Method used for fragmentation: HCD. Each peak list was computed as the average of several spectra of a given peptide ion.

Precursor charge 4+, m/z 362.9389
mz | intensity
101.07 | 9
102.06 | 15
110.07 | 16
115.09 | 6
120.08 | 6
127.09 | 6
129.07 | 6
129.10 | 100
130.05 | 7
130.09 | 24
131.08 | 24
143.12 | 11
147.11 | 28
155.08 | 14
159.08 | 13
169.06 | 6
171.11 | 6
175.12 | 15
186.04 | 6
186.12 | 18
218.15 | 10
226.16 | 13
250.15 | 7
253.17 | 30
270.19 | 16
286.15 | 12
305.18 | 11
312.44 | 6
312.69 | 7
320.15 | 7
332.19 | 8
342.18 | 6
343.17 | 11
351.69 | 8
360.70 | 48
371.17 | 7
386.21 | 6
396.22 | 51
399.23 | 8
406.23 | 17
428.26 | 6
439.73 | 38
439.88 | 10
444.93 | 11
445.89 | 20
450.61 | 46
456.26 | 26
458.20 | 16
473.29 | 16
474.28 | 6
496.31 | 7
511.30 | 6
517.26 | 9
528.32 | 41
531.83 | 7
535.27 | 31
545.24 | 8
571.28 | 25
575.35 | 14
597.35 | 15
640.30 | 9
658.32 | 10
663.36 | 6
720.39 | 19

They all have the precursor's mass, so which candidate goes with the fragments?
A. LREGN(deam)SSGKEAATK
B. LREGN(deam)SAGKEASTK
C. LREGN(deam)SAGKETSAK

Answer: C
Number of matched b and y ions: 10 for A, 16 for B and 18 for C.

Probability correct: 0.99
Assigned peaks: 101.07 internal-AG-CO | 102.06 imm E | 127.09 b(2)-NH3++ | 129.07 internal-AG | 129.10 y(1)-H2O+ | 130.09 y(1)-NH3+ | 131.08 internal-SA-CO | 147.11 y(1)+ | 159.08 internal-SA | 186.12 internal-GK | 218.15 y(2)+ | 253.17 b(2)-NH3+ | 270.19 b(2)+ | 286.15 b(5)++ | 305.18 y(3)+ | 332.19 y(6)++ | 343.17 internal-REG | 351.69 y(7)-H2O++ | 360.70 y(7)++ | 386.21 internal-AGKE | 396.22 y(8)++ | 399.23 b(3)+ | 406.23 y(4)+ | 428.26 a(4)+ | 439.73 y(9)++ | 445.89 y(13)+++ | 456.26 b(4)+ | 458.20 internal-REGN(deam) | 535.27 y(5)+ | 571.28 b(5)+ | 640.30 b(6)-H2O+ | 658.32 b(6)+ | 663.36 y(6)+ | 720.39 y(7)+